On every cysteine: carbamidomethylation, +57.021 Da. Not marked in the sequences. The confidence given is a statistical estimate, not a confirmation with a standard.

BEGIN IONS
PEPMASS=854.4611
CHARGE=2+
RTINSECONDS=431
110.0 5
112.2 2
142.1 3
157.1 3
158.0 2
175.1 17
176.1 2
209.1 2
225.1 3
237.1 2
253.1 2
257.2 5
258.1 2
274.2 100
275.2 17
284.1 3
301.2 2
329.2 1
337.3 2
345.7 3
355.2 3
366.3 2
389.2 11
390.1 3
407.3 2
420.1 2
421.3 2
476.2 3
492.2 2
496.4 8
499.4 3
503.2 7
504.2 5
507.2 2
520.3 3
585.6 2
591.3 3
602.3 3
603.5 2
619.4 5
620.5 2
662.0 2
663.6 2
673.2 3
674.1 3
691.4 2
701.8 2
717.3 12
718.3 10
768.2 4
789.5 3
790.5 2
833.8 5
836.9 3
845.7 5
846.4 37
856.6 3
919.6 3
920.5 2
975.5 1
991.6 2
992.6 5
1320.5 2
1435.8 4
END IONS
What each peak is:
| m/z | ion |
|---|---|
| 110.0 | immonium H |
| 157.1 | y1-H2O |
| 175.1 | y1 |
| 253.1 | b2-NH3 |
| 257.2 | y2-NH3 |
| 274.2 | y2 |
| 355.2 | a3 |
| 389.2 | y3 |
| 390.1 | y3 13C |
| 503.2 | b4-NH3 |
| 504.2 | y4 |
| 520.3 | b4 |
| 602.3 | b5-NH3 |
| 619.4 | b5 |
| 620.5 | b5 13C |
| 717.3 | y6 |
| 789.5 | b7 |
| 790.5 | b7 13C |
| 846.4 | prec-NH3++ |
| 991.6 | b9 |
Best match: RLLHVAVSDVNDDVR - 99%
Mods: none | Chemical formula: C72H122N24O24 | Calculated monoisotopic mass: 1706.9064 Da | Cleavages seen: 8 of 14 | Precursor neutral mass: 1706.908 Da | Order not fixed by the main ion series: R1-H4, A6-V7, S8-D9, V10-N11

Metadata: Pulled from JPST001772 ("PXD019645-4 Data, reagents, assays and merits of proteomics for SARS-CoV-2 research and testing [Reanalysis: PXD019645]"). The proteins had been digested by trypsin. Spectra from Orbitrap Fusion Lumos. MS2 resolution: low (0.5 m/z tolerance).